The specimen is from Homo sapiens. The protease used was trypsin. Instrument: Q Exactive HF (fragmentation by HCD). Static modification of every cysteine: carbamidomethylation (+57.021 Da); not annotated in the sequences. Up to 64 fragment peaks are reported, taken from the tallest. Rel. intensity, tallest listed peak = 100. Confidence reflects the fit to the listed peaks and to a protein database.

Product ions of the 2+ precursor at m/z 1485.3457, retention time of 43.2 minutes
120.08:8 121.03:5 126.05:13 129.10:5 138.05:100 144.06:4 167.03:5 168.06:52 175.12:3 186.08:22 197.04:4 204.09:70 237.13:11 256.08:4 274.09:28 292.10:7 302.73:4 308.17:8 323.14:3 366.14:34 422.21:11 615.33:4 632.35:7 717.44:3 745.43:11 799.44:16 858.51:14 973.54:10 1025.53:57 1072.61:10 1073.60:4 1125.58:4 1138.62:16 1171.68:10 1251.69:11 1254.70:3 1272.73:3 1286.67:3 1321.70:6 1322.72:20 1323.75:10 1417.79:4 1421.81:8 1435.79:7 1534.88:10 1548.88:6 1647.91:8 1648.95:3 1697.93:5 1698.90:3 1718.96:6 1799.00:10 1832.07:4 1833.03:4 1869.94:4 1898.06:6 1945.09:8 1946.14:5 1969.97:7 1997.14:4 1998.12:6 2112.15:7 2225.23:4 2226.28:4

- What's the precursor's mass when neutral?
  It comes to 2968.677 Da, via (m/z − 1.00728) × 2.

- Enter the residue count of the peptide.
  27 residues in total.

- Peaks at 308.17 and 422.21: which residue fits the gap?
  The match is asparagine (N): gap 114.04, residue mass 114.04.

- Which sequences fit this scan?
  VHANPLLIDVVTYLVALIPEPSAQQLR, almost certain, 99%

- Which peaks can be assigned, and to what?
    175.12 y1
  237.13 b2
  308.17 b3
  323.14 internal HAN
  422.21 b4
  615.33 b6-NH3
  632.35 b6
  717.44 a7
  745.43 b7
  799.44 y7
  858.51 b8
  973.54 b9
  1025.53 y9
  1072.61 b10
  1138.62 y10
  1171.68 b11
  1251.69 y11
  1254.70 b12-H2O
  1272.73 b12
  1322.72 y12
  1417.79 b13-H2O
  1421.81 y13
  1435.79 b13
  1534.88 y14
  1548.88 b14
  1697.93 y15
  1718.96 b16
  1799.00 y16
  1832.07 b17
  1898.06 y17
  1997.14 y18
  2112.15 y19
  2225.23 y20

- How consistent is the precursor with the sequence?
  Calculation gives m/z 1485.3448, hence an error of +0.6 ppm.

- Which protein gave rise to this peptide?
  Apolipoprotein B-100 (APOB, P04114), residues 401 to 427.

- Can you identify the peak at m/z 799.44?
  Ion y7 is the peak at m/z 799.44: the last 7 residues (PSAQQLR), charge 1+.

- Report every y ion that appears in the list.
  y1, y7, y9, y10, y11, y12, y13, y14, y15, y16, y17, y18, y19 and y20.